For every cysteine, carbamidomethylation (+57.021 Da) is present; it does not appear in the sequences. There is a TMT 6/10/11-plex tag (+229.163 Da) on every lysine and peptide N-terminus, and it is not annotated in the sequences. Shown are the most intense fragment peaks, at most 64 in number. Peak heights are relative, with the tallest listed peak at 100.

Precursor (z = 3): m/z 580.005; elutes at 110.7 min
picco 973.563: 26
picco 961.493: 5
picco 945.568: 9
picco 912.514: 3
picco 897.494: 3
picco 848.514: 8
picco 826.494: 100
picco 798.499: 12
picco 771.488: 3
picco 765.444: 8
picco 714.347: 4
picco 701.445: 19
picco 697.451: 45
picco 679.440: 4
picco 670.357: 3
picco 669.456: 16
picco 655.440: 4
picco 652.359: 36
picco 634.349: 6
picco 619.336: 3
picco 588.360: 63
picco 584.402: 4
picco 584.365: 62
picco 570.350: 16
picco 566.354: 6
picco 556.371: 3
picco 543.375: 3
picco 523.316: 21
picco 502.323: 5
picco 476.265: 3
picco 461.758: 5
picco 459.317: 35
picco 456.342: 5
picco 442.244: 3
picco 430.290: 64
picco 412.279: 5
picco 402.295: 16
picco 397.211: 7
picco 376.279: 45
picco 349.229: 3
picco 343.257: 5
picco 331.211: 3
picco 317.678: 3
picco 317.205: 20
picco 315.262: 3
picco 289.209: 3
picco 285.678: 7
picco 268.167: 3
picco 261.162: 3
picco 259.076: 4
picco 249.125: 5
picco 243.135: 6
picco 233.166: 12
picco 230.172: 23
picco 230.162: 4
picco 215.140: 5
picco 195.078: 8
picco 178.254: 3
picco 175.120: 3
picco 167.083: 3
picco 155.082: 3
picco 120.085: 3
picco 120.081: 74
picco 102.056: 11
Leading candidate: SIPGLEFIEM[+15.9949]K, almost certain, 99%
Chemical formula: C74[13C]8H134N14[15N]2O22S; Theoretical neutral mass: 1736.9788 Da; Share of listed intensity explained: 87%; Bond coverage: 9 of 10; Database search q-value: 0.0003; Taxon: Desulfitobacterium hafniense; Observed mass: 1736.993 Da; Order taken from the database: P3-G4
Identified fragments: immonium E = 102.056, immonium F = 120.081, int PG = 155.082, int LE-CO = 215.140, cleaved tag = 230.172, int FI-CO = 233.166, int LE = 243.135, int FI = 261.162, int IPG = 268.167, a1 = 289.209, b1 = 317.205, y3-H2O^2 = 317.678, y1 = 376.279, int PGLE = 397.211, a2 = 402.295, b2-H2O = 412.279, b2 = 430.290, y2-CH4SO = 459.317, y2 = 523.316, a4 = 556.371, b4-H2O = 566.354, b4 = 584.365, y3-CH4SO = 588.360, y3-H2O = 634.349, y3 = 652.359, a5 = 669.456, b5-H2O = 679.440, b5 = 697.451, y4-CH4SO = 701.445, y4 = 765.444, a6 = 798.499, b6 = 826.494, y5-CH4SO = 848.514, y5 = 912.514, a7 = 945.568, b7 = 973.563

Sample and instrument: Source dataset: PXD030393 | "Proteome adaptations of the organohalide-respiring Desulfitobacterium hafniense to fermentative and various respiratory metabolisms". Origin (species): Desulfitobacterium hafniense DCB-2. Conditions of this sample: strain: DCB-2; material: cells; extract: OFF-Gel peptide fraction; fraction: 02. Cleavage enzyme: trypsin. Instrument and fragmentation method: Orbitrap Fusion Lumos, HCD.